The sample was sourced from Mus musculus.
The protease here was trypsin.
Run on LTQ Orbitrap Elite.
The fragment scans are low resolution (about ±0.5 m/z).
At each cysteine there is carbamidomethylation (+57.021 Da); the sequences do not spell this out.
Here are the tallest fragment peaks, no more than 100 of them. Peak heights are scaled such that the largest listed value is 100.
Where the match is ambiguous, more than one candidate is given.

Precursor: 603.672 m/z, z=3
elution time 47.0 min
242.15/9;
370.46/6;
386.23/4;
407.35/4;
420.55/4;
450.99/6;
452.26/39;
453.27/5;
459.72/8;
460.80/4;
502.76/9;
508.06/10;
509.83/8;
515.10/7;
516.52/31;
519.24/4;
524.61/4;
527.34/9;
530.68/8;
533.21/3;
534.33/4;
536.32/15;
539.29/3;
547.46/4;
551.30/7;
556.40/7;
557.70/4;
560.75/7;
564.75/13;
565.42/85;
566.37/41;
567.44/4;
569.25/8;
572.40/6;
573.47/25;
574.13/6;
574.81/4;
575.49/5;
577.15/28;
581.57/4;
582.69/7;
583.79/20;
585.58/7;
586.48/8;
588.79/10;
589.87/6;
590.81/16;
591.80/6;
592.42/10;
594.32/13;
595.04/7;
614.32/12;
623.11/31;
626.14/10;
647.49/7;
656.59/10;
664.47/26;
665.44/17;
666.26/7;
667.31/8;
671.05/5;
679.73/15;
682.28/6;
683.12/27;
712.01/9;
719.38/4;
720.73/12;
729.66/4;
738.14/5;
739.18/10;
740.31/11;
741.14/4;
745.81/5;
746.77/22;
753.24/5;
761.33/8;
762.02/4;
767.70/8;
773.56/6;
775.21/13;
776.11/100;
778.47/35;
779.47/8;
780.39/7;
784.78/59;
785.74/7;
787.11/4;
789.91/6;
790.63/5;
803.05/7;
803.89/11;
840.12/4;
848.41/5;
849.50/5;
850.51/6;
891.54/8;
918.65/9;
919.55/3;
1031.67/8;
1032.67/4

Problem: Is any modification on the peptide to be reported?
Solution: No modification to report.

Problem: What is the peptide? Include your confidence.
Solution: LKQQKYEINVLYNR, high, 99%

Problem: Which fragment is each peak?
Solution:
452.26: y3 +YNR
565.42: y4 +L
664.47: y5 +V
778.47: y6 +N
891.54: y7 +I
592.42: y9^2 +YE
656.59: y10^2 +K
720.73: y11^2 +Q
784.78: y12^2 +Q
242.15: b2 +LK
918.65: b7
1031.67: b8 +I
516.52: b8^2
573.47: b9^2 +N
623.11: b10^2 +V
679.73: b11^2 +L
453.27: y3 13C
566.37: y4 13C
779.47: y6 13C
919.55: b7 13C
1032.67: b8 13C

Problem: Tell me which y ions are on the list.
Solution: y3, y4, y5, y6, y7, y9, y10, y11 and y12.